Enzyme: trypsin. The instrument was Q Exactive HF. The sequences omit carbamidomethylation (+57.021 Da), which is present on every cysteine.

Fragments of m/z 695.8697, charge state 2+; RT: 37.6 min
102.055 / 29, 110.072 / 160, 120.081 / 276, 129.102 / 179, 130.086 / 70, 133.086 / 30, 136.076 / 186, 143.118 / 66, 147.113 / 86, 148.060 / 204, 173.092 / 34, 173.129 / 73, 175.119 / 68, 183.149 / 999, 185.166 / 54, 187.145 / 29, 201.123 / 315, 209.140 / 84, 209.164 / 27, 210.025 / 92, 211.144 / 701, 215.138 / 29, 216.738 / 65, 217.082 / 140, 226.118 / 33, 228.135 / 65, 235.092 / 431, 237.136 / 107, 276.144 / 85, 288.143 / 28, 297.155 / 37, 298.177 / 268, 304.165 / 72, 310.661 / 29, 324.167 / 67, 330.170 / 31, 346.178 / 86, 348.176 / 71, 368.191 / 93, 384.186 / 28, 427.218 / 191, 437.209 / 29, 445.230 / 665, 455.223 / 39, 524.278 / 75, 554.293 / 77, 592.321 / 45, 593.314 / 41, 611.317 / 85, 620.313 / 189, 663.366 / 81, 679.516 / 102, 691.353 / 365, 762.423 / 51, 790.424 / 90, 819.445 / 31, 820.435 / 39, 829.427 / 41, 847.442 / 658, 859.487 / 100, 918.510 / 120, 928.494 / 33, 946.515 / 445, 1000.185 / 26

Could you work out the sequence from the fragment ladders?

Precursor record: m/z 695.8697 | charge 2+ | neutral mass 1389.725 Da.

In the y series, reading runs from the C-terminus and begins at water plus a proton (19.018):
y1 148.060: +129.042 = E
y2 235.092: +87.032 = S
y3 348.176: +113.084 = L/I
y4 445.230: +97.054 = P
What remains between the final y ion and the whole peptide (MH+)? 945.50 = unidentified residues

b ladder from the N-terminus, baseline proton = 1.007:
b2 237.136: +236.129 = a gap that could be H + V
b3 324.167: +87.031 = S
b? 620.313: +296.146 = unidentified residues
b? 691.353: +71.040 = A
b? 790.424: +99.071 = V
b? 847.442: +57.018 = G
b? 946.515: +99.073 = V

The steps fix (236.129 Da)S(296.146 Da)AVGVPLSE, where a mass stands for residues that they leave open. L stands for leucine or isoleucine, which have the same mass.

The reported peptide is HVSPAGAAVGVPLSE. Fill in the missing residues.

- HV: calculated 236.127, observed 236.129
- PAGA: calculated 296.148, observed 296.146
The whole peptide comes to 1389.725 Da, against 1389.725 measured.

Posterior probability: 0.99
Fragment assignments: 148.060 (y1); 235.092 (y2); 348.176 (y3); 445.230 (y4); 237.136 (b2); 324.167 (b3); 620.313 (b7); 310.661 (b7++); 691.353 (b8); 346.178 (b8++); 790.424 (b9); 847.442 (b10); 946.515 (b11); 217.082 (y2-H2O); 330.170 (y3-H2O); 427.218 (y4-H2O); 829.427 (b10-H2O); 928.494 (b11-H2O); 209.140 (a2); 592.321 (a7); 762.423 (a9); 819.445 (a10); 918.510 (a11); 173.129 (internal-LS-CO); 183.149 (internal-PL-CO); 201.123 (internal-LS); 211.144 (internal-PL); 226.118 (internal-PAG); 228.135 (internal-AVG); 297.155 (internal-PAGA); 298.177 (internal-PLS); 368.191 (internal-PAGAA); 102.055 (imm E); 110.072 (imm H)